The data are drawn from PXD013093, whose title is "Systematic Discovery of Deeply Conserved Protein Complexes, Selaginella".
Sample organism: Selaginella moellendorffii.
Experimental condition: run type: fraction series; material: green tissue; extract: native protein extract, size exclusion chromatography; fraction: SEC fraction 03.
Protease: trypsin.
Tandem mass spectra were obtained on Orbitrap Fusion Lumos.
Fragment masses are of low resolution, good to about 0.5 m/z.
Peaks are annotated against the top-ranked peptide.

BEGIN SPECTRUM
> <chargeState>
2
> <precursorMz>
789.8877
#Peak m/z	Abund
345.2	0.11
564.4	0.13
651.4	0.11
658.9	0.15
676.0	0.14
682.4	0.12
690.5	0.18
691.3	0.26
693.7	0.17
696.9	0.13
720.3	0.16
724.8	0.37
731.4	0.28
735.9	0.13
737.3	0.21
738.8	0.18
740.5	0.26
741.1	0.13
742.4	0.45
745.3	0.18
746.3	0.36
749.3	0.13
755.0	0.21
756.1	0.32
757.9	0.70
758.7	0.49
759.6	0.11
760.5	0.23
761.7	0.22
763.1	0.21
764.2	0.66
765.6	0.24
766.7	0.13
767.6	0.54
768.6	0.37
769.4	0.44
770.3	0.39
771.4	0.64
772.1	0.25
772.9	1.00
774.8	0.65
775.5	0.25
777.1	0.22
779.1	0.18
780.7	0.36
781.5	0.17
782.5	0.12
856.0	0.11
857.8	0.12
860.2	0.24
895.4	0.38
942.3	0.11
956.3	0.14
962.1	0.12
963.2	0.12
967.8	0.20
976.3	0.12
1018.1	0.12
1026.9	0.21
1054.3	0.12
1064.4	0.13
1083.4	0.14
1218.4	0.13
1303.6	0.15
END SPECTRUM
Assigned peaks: 564.4 [y(4)+] | 651.4 [y(5)+ +S] | 895.4 [y(7)+ +DE] | 740.5 [y(12)++]
Best hit: VVEDLKDESEPYR
P(correct): 0.90
Modified residues: none
Formula: C68H107N17O26
Mass error: +2.2 ppm
Matched intensity: 5%
Bond coverage: 4 of 12
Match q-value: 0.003
Neutral mass: 1577.761 Da
Order not fixed by the main ion series: V2-K6, D7-E8, E10-R13